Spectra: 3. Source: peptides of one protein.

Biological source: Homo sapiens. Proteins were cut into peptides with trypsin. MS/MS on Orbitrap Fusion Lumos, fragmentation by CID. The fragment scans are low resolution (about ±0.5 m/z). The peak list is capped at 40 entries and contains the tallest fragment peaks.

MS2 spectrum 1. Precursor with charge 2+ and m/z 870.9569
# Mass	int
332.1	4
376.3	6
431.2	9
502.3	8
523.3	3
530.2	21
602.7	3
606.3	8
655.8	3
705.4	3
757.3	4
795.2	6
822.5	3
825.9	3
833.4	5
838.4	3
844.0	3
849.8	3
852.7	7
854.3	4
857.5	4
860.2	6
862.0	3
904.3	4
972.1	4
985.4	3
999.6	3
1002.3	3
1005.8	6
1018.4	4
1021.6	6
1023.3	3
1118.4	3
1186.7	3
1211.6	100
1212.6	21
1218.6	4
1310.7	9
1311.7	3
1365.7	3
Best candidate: AEMVVPDFSELFK[+229.1629]
Probability correct: 99%
Matched peaks: 1211.6 [y8] | 530.2 [b5] | 1212.6 [y8 13C] | 1310.7 [y9] | 431.2 [b4] | 502.3 [a5] | 606.3 [y8^2] | 376.3 [y1] | 332.1 [b3] | 1218.6 [b11] | 862.0 [p-H2O^2] | 523.3 [y2] | 999.6 [y6] | 1365.7 [b12] | 1311.7 [y9 13C] | 705.4 [y10^2]

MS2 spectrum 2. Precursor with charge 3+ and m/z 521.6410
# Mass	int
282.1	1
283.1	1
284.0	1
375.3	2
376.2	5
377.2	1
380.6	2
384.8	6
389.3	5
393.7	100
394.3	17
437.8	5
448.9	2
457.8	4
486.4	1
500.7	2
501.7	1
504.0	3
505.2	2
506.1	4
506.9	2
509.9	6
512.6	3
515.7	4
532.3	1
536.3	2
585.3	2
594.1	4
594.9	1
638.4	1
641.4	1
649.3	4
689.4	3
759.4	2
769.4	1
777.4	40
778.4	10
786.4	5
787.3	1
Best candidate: AHTLILQPPSEK[+229.1629]
Probability correct: 99%
Matched peaks: 393.7 [y5^2] | 777.4 [b7] | 778.4 [b7 13C] | 786.4 [y5] | 437.8 [b8^2] | 389.3 [b7^2] | 376.2 [y1] | 457.8 [y6^2] | 649.3 [b6] | 689.4 [y4] | 759.4 [b7-H2O] | 536.3 [b5] | 585.3 [b11-H2O^2] | 377.2 [y1 13C] | 787.3 [y5 13C]

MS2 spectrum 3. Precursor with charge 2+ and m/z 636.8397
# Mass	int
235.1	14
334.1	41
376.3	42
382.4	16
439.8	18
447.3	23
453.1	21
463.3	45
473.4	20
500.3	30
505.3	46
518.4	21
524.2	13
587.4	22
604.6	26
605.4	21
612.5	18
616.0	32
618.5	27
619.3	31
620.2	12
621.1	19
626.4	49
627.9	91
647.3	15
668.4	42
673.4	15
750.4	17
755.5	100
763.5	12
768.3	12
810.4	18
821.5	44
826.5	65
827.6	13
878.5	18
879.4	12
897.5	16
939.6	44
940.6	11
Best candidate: M[+15.9949]SVLASYEK[+229.1629]
Probability correct: 99%
Matched peaks: 755.5 [y4] | 627.9 [p-H2O^2] | 826.5 [y5] | 505.3 [y2] | 939.6 [y6] | 668.4 [y3] | 376.3 [y1] | 334.1 [b3] | 500.3 [b5-H2O] | 447.3 [b4] | 587.4 [b6-H2O] | 518.4 [b5] | 750.4 [b7-H2O] | 897.5 [b8] | 235.1 [b2] | 827.6 [y5 13C] | 768.3 [b7] | 940.6 [y6 13C]

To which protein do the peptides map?
Endoplasmic reticulum transmembrane helix translocase (ATP13A1, Q9HD20).

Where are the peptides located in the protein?
AEMVVPDFSELFK (227-239), MSVLASYEK (633-641), AHTLILQPPSEK (767-778).

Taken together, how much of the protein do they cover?
Coverage by residue: 34 of 1204 (3%).